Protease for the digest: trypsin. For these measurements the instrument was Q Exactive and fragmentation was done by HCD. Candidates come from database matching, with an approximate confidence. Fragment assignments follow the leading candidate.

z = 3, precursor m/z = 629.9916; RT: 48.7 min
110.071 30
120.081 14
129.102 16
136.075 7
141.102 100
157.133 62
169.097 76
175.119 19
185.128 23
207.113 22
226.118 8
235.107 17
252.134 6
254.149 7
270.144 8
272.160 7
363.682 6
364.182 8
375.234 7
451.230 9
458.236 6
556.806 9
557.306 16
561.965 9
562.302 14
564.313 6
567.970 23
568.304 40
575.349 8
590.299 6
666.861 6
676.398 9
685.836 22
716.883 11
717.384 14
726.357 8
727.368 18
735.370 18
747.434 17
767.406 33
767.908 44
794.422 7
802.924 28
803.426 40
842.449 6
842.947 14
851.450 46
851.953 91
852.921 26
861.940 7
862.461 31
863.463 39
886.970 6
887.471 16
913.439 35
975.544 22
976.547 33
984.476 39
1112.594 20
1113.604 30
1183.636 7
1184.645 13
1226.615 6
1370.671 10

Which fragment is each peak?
{"175.119": "y1 +R", "451.230": "y3 +FE", "226.118": "y3²⁺", "564.313": "y4 +I", "913.439": "y7 +GEY", "984.476": "y8 +A", "1226.615": "y10 +NK", "1370.671": "y12 +GS", "685.836": "y12²⁺", "735.370": "y13²⁺ +V", "185.128": "b2 +AI", "272.160": "b3 +S", "254.149": "b3-H2O", "557.306": "b6-H2O", "157.133": "a2", "120.081": "immonium F", "136.075": "immonium Y"}

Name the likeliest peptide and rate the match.
AISFVGSNKAGEYIFER (prob. 0.99)

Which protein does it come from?
Methylmalonate-semialdehyde/malonate-semialdehyde dehydrogenase [acylating], mitochondrial (ALDH6A1, Q02252), residues 256 to 272.

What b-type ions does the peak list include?
b2 and b3.

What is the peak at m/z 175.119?
The ion y1 gives the peak at m/z 175.119; it corresponds to the last residue (R), charge 1+.

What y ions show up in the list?
y1, y3, y4, y7, y8, y10, y12 and y13.